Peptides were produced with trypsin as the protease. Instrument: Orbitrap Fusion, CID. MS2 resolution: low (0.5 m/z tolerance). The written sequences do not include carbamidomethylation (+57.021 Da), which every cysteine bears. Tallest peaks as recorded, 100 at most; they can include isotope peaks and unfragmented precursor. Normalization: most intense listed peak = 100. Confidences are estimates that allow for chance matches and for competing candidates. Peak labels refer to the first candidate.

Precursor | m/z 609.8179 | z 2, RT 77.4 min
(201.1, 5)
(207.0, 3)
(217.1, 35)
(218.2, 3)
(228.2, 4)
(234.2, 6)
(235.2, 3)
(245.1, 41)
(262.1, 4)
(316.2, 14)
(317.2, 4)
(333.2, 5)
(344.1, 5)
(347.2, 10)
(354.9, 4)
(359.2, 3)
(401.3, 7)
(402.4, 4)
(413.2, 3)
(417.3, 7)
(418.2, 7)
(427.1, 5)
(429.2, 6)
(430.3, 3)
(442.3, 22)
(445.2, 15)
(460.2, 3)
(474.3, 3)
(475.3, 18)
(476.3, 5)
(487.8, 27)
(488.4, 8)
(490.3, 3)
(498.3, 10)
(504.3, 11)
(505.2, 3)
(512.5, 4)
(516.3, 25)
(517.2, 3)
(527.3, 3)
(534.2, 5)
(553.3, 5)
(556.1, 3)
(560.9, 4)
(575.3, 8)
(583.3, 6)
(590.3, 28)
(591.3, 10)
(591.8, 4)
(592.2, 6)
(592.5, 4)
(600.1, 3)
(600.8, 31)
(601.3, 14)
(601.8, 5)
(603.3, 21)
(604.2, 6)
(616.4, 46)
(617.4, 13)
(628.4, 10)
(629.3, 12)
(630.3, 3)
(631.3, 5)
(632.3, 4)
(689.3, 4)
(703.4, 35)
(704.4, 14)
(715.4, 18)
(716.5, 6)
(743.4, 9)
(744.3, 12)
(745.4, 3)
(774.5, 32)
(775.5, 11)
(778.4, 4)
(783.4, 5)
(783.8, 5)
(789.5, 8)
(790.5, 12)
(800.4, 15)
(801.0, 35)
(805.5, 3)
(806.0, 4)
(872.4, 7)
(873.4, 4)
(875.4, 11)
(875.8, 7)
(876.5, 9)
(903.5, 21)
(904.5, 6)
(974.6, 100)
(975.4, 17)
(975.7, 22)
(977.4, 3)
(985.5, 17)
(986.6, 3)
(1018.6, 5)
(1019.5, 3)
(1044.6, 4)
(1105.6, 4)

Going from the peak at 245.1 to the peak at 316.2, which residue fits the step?
The gap comes to 71.1. The residue that fits is alanine (A), residue mass 71.0.

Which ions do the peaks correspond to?
ion	m/z
y2	234.2
y3	347.2
y4	418.2
y5	475.3
y6	590.3
y7	703.4
y8	774.5
y9	903.5
y10	974.6
y10^2	487.8
y11	1105.6
b2	245.1
b3	316.2
b4	445.2
b5	516.3
b6	629.3
b7	744.3
b9	872.4
b10	985.5
b5-H2O	498.3
b8-H2O	783.4
a2	217.1
a4	417.3
precursor-H2O^2	600.8
y5 iso1	476.3
b5 iso1	517.2
y6 iso1	591.3
b6 iso1	630.3
y7 iso1	704.4
b7 iso1	745.4
y8 iso1	775.5
b9 iso1	873.4
y9 iso1	904.5
b10 iso1	986.6

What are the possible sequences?
LMAEAIDGALSK
Confidence: 99%